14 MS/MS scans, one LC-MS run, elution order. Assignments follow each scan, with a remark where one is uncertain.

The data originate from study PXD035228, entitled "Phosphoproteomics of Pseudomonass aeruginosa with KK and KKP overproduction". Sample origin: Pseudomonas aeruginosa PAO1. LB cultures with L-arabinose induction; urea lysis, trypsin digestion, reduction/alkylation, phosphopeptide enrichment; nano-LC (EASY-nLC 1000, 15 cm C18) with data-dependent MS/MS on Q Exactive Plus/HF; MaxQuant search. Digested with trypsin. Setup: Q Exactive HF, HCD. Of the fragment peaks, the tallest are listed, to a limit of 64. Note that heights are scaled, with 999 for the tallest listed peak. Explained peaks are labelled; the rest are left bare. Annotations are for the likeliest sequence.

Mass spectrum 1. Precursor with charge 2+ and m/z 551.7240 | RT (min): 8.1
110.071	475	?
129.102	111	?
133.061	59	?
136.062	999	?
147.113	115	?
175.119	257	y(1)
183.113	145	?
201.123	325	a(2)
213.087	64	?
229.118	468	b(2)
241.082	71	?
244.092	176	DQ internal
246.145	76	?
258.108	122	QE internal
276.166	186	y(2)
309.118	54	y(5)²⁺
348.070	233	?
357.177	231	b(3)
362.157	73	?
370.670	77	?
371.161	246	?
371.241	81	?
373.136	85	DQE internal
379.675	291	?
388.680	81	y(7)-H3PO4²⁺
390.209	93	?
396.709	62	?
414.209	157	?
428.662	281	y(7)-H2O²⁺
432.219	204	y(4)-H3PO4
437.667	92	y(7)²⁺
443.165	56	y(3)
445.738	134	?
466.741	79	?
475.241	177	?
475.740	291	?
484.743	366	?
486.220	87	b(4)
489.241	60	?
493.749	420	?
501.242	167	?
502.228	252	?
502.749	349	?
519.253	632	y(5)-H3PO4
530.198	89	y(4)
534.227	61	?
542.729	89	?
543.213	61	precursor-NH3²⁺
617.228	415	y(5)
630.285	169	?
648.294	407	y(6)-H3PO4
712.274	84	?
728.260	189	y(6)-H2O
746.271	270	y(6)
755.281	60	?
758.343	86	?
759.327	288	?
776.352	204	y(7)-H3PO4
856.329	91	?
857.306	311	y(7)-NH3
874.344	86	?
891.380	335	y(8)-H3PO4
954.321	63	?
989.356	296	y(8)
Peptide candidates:
1. LDQESSS[Phospho]TR, probability 85%
2. LDQESSST[Phospho]R, probability 10%
3. LDQESS[Phospho]STR, probability 5%
Protein match: Cell division protein ZapA (zapA, Q9HTW3)
Precursor neutral mass: 1101.433 Da

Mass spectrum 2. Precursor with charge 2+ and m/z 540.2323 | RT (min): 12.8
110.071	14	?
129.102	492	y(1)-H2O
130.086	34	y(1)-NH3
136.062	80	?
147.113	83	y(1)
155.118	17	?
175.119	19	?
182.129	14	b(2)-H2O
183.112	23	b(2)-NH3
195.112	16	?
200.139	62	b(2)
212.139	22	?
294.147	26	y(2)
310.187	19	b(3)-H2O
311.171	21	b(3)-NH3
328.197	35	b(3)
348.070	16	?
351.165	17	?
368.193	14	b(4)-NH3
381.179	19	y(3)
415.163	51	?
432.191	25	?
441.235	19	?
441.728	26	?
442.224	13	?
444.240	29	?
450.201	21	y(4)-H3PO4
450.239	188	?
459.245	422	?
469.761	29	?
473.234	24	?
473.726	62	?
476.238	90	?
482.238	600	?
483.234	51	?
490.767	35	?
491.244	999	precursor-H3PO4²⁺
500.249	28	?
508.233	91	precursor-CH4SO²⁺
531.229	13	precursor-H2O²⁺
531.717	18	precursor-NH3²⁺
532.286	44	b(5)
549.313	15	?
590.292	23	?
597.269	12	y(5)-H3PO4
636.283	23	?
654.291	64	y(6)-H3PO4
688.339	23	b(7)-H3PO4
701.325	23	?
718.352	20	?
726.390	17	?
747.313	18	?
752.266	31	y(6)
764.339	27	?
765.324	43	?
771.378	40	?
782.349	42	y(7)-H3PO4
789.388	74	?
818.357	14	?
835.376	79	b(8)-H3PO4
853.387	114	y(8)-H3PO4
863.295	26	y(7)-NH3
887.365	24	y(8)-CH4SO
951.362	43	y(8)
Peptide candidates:
1. KAQGFS[Phospho]SM[Oxidation]K, probability 95%
2. KAQGFSS[Phospho]M[Oxidation]K, probability 5%
Protein match: Outer membrane protein OprG (oprG, Q9HWW1)
Precursor neutral mass: 1078.450 Da

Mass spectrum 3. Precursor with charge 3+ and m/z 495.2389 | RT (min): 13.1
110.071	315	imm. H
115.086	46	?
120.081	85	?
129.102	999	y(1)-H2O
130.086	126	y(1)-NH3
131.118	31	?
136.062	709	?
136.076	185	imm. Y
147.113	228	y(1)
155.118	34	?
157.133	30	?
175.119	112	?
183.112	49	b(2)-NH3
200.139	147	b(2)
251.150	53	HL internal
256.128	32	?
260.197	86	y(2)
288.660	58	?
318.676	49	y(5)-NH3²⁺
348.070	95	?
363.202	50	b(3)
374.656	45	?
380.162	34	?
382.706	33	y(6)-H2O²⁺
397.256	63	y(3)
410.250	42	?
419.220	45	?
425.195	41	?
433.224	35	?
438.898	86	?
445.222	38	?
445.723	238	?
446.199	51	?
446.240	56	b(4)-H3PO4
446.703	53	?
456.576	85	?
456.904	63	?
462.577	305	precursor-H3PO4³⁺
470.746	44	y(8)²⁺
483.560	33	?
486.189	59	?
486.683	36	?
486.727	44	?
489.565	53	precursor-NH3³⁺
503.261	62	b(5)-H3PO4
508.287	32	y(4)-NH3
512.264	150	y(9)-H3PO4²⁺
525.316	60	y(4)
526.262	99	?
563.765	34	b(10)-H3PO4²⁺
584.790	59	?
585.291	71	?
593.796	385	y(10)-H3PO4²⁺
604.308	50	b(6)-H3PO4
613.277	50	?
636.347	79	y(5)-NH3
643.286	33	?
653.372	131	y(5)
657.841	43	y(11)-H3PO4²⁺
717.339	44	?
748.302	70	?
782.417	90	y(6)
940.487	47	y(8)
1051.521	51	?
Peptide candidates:
1. AKYT[Phospho]GTEQQHLK, probability 99%
Protein match: Ornithine carbamoyltransferase, catabolic (arcB, P08308)
Precursor neutral mass: 1482.695 Da

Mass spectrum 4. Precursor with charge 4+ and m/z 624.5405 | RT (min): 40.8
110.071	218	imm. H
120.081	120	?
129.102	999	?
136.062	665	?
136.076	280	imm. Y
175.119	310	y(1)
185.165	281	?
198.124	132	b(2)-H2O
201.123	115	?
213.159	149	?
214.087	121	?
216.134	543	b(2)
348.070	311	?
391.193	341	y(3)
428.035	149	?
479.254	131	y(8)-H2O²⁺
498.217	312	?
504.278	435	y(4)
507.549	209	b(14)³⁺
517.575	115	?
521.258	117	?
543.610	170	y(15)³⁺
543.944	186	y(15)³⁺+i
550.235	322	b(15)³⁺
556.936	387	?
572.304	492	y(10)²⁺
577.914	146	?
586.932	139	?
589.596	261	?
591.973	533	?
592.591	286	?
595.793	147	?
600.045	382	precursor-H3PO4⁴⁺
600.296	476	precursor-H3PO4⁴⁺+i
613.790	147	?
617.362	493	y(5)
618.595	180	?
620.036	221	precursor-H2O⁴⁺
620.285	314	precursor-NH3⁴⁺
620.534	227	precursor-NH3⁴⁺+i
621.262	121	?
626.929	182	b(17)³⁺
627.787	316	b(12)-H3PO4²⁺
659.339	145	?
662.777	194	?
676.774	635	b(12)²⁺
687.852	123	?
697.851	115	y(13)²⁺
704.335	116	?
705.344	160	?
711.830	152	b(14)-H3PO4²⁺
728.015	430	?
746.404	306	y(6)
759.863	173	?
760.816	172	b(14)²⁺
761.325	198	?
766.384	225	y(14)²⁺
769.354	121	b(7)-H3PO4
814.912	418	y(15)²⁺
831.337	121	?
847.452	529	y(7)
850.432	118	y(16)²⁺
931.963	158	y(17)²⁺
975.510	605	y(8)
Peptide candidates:
1. SKS[Phospho]SYYAPHGGHPAQTELLTDR, probability 45%
2. SKSS[Phospho]YYAPHGGHPAQTELLTDR, probability 40%
3. S[Phospho]KSSYYAPHGGHPAQTELLTDR, probability 15%
Protein match: Cupin type-2 domain-containing protein (PA1140, Q9I4J5)
Precursor neutral mass: 2494.133 Da

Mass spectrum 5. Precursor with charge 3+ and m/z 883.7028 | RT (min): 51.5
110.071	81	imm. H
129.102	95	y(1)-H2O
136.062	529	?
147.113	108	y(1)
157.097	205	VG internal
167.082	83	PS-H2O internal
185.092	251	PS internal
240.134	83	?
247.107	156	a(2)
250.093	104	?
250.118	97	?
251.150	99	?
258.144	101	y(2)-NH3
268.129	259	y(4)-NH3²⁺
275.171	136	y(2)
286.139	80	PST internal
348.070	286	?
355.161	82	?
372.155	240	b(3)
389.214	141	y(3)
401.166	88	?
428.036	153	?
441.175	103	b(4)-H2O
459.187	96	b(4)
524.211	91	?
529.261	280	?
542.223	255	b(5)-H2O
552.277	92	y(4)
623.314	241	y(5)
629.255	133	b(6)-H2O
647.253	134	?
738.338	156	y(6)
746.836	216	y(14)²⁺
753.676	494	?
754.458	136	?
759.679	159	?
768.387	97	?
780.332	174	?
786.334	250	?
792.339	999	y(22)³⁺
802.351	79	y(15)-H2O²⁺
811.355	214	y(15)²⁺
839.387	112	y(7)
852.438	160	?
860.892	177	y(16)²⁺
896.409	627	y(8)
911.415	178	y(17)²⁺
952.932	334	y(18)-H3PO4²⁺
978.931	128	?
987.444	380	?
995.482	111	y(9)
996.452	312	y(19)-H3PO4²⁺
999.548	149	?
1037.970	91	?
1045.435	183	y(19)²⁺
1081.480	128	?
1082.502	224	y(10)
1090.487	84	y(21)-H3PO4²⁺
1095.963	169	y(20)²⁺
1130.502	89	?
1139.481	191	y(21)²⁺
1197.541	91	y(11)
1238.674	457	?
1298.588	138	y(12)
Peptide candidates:
1. [Gln->pyro-Glu]-QYPSTST[Phospho]TVEGHTDSVGTDAYNQK, probability 70%
2. [Gln->pyro-Glu]-QYPSTS[Phospho]TTVEGHTDSVGTDAYNQK, probability 15%
3. [Gln->pyro-Glu]-QYPSTSTT[Phospho]VEGHTDSVGTDAYNQK, probability 10%
Protein match: Outer membrane porin F (oprF, P13794)
Precursor neutral mass: 2648.087 Da

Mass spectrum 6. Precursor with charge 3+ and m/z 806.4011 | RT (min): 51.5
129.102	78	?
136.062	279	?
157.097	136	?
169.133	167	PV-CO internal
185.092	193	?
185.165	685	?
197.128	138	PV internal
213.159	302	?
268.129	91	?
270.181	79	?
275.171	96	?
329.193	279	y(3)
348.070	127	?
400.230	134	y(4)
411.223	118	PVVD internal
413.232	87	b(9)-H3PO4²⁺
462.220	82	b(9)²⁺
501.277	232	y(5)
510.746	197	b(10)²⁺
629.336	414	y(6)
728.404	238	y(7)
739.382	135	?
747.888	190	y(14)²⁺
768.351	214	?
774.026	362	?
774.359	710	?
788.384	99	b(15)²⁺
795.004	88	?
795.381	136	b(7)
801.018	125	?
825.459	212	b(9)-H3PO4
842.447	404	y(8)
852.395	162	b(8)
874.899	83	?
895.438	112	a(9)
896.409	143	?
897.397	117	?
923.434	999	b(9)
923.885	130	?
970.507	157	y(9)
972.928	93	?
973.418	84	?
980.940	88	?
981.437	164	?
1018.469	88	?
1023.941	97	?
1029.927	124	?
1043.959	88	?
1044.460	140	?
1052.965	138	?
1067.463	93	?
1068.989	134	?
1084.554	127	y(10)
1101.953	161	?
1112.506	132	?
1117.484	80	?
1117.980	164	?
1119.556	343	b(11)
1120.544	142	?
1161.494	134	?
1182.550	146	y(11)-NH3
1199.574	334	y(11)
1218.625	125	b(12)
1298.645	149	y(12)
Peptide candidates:
1. TRLT[Phospho]TAAGAPVVDNQNVQTAGPR, probability 45%
2. TRLTT[Phospho]AAGAPVVDNQNVQTAGPR, probability 35%
3. T[Phospho]RLTTAAGAPVVDNQNVQTAGPR, probability 15%
Protein match: Catalase A (katA, O52762)
Precursor neutral mass: 2416.181 Da

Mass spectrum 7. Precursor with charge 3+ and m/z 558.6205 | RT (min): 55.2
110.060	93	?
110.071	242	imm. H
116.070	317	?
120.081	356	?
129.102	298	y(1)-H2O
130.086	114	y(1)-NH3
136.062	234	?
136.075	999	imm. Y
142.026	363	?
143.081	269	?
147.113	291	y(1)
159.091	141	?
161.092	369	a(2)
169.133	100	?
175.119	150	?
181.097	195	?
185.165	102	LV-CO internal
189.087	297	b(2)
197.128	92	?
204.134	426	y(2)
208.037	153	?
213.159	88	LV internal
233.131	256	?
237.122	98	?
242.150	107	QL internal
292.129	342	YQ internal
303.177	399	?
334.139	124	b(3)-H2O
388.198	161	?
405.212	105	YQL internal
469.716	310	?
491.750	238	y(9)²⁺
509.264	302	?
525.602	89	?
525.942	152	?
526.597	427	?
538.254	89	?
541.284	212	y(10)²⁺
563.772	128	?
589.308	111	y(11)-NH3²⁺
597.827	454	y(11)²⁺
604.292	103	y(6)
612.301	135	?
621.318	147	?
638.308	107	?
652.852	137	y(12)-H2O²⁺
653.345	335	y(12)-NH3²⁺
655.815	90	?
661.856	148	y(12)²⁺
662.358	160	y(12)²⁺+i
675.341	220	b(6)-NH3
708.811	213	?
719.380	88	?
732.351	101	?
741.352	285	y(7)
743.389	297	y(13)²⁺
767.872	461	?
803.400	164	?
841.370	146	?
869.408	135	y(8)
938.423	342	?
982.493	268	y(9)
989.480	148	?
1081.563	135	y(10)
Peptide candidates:
1. STYQLVLQHDVADGK, probability 99%
Protein match: Dehydrogenase (PA0943, Q9I515)
Precursor neutral mass: 1672.840 Da

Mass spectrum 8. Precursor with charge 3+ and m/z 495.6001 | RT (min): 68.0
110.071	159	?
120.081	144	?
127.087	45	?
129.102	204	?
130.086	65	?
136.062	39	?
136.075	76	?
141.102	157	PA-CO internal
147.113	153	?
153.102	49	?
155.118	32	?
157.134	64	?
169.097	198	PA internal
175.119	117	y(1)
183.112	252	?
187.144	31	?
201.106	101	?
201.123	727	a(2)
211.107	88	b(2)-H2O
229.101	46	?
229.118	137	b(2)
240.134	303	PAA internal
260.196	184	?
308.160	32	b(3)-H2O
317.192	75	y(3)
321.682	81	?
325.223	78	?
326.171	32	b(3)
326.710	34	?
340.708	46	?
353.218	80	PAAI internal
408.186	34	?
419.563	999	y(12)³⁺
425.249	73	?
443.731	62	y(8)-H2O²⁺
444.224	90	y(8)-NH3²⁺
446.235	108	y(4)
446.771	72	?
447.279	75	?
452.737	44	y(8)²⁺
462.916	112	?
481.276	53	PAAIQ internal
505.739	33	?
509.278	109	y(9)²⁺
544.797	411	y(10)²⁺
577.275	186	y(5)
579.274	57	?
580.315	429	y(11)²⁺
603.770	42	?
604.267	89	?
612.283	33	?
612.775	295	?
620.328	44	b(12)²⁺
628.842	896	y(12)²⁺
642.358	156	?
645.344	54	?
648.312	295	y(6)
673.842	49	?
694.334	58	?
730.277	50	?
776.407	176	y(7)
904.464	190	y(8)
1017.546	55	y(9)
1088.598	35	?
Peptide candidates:
1. EVPAAIQKAMEAAR, probability 99%
Protein match: Small ribosomal subunit protein uS5 (rpsE, Q9HWF2)
Precursor neutral mass: 1483.778 Da

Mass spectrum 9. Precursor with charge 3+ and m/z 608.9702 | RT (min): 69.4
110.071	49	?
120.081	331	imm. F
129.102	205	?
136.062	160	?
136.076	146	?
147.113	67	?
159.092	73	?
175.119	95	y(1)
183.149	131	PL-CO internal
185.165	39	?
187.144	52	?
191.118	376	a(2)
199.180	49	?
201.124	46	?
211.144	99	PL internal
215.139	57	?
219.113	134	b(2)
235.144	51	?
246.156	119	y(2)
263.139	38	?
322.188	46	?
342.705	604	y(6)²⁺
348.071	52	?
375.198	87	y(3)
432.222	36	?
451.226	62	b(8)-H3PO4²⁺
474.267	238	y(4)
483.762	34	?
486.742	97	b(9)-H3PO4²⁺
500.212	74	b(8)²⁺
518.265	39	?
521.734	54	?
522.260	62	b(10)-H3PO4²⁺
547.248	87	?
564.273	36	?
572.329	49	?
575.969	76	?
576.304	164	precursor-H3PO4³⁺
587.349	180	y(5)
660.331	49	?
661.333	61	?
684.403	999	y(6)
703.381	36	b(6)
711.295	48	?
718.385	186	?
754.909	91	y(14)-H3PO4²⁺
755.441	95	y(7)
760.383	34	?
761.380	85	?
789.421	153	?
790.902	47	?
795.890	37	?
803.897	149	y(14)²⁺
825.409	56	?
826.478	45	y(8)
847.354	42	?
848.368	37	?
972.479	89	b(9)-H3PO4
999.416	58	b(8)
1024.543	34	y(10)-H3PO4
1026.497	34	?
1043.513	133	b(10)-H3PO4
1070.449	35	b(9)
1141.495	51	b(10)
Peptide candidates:
1. AFNEKLT[Phospho]DAAPLVEAR, probability 99%
Protein match: Elongation factor Ts (tsf, O82851)
Precursor neutral mass: 1823.889 Da

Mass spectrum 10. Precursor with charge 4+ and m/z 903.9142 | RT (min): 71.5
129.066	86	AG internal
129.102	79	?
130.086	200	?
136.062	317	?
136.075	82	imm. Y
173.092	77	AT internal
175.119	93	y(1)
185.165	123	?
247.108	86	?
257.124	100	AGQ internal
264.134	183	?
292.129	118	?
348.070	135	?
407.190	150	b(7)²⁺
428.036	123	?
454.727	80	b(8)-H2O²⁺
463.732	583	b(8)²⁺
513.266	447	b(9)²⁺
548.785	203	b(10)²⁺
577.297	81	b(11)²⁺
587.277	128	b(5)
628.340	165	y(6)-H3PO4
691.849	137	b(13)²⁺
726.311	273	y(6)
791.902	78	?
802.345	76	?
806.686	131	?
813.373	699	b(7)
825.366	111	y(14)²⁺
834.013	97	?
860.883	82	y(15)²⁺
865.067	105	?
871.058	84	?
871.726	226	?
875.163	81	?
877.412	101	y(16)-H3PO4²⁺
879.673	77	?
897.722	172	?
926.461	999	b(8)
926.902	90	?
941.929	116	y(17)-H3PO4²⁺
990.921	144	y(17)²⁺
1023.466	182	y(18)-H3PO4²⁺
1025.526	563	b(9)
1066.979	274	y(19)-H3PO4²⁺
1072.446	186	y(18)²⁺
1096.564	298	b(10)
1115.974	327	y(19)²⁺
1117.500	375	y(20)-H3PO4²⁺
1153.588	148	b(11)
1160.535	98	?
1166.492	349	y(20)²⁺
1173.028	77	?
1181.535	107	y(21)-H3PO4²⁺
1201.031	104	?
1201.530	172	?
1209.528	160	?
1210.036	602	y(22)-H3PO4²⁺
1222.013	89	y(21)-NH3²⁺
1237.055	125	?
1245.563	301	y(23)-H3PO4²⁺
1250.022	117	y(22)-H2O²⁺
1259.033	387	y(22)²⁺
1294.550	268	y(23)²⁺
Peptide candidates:
1. LRDDSPELVAGQTSYEMATVEHEEAQPVS[Phospho]STR, probability 35%
2. LRDDSPELVAGQTSYEMATVEHEEAQPVSS[Phospho]TR, probability 30%
3. LRDDSPELVAGQTSYEMATVEHEEAQPVSST[Phospho]R, probability 25%
Protein match: Ribonuclease E (rne, Q9HZM8)
Precursor neutral mass: 3611.628 Da

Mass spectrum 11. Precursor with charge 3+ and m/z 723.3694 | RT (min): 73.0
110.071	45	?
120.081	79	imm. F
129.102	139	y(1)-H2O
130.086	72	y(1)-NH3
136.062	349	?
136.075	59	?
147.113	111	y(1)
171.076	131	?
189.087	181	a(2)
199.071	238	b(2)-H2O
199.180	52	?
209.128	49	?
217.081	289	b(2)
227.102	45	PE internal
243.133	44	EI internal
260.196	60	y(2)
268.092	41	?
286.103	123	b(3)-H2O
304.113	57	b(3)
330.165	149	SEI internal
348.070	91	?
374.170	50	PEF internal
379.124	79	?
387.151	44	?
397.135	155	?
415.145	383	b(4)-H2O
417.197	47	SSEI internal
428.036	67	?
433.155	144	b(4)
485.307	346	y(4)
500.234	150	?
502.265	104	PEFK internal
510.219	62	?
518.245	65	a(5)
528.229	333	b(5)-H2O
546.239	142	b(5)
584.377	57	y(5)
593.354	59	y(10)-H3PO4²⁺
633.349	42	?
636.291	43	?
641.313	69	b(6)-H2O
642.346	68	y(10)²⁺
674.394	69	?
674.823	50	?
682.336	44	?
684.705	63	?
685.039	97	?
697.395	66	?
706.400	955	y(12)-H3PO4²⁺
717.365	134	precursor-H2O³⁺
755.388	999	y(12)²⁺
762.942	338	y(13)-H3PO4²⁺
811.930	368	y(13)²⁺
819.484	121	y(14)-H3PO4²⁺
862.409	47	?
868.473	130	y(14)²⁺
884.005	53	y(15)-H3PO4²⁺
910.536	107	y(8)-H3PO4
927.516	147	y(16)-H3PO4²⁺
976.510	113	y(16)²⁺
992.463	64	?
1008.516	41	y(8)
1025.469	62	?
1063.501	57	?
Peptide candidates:
1. ESSEIIPEFKS[Phospho]EKVPQLK, probability 99%
Protein match: Putative 2C-like protein phosphatase (PA4673.14, C6JW52)
Precursor neutral mass: 2167.086 Da

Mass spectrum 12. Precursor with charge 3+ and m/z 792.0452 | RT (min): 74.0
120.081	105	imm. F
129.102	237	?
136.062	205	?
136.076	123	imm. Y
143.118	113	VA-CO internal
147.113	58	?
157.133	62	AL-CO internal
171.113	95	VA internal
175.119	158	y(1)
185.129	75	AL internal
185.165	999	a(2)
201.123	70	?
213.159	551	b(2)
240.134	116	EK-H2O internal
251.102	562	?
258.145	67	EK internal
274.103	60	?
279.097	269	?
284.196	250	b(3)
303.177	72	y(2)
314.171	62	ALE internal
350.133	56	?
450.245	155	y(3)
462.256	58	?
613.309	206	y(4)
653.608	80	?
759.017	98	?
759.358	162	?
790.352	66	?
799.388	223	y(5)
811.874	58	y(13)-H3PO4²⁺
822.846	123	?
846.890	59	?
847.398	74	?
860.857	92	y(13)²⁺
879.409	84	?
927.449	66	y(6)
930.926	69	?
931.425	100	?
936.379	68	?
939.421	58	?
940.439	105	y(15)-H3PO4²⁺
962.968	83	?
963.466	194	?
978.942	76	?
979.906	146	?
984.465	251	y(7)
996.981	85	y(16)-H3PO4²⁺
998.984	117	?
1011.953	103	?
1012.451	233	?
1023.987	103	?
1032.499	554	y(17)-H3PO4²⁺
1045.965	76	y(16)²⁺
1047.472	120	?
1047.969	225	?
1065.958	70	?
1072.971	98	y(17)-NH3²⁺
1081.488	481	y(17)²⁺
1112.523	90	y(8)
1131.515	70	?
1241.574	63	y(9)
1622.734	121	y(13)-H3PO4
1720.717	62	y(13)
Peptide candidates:
1. IVALEKPSS[Phospho]QEQGQWYFQR, probability 60%
2. IVALEKPS[Phospho]SQEQGQWYFQR, probability 40%
Protein match: GDP-polyphosphate phosphotransferase (ppk2, Q9I6Z1)
Precursor neutral mass: 2373.114 Da

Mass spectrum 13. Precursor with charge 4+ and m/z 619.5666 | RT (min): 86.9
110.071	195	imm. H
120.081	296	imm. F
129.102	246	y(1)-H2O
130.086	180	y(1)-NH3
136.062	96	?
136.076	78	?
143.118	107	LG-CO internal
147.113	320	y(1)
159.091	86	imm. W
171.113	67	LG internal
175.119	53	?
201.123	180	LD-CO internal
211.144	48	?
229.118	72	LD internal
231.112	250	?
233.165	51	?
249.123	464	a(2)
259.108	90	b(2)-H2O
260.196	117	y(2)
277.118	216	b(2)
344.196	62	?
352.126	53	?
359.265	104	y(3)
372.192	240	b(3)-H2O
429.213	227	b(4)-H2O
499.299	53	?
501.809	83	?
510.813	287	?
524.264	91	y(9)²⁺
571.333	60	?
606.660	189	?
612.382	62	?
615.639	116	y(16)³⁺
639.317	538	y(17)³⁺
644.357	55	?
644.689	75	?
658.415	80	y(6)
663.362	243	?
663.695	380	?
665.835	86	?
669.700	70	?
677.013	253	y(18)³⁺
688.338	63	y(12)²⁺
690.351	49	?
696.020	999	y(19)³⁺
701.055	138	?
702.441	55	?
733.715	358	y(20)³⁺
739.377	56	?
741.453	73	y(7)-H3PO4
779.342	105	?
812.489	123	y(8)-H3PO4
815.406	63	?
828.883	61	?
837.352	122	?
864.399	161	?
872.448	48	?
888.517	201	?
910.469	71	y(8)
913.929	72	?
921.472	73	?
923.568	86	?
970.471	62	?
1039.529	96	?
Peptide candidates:
1. EFLGLATRPDAWAHAT[Phospho]ALDVLK, probability 99%
Protein match: Ion-translocating oxidoreductase complex subunit D (rnfD, Q9HYB7)
Precursor neutral mass: 2474.237 Da

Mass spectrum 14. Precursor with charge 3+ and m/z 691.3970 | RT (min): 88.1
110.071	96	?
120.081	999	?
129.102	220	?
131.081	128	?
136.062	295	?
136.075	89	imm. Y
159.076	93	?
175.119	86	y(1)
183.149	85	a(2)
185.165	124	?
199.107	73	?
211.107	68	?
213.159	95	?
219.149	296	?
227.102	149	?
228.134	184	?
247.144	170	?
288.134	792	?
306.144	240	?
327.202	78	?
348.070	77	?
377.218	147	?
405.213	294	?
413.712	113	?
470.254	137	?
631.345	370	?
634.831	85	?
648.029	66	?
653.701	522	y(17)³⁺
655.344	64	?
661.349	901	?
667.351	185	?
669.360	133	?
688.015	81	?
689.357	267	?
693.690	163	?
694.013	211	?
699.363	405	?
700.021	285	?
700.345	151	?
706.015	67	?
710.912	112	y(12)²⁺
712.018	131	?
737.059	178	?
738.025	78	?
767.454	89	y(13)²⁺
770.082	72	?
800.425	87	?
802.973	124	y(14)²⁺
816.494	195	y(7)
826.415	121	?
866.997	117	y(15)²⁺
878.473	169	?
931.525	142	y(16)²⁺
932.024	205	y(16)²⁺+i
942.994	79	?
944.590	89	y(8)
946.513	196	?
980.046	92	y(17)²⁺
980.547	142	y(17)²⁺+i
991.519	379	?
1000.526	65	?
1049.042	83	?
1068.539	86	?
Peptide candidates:
1. LPEQAIAEYLKSNITLLR, probability 90%
Protein match: Aconitate hydratase B (acnB, Q9I2V5)
Precursor neutral mass: 2071.169 Da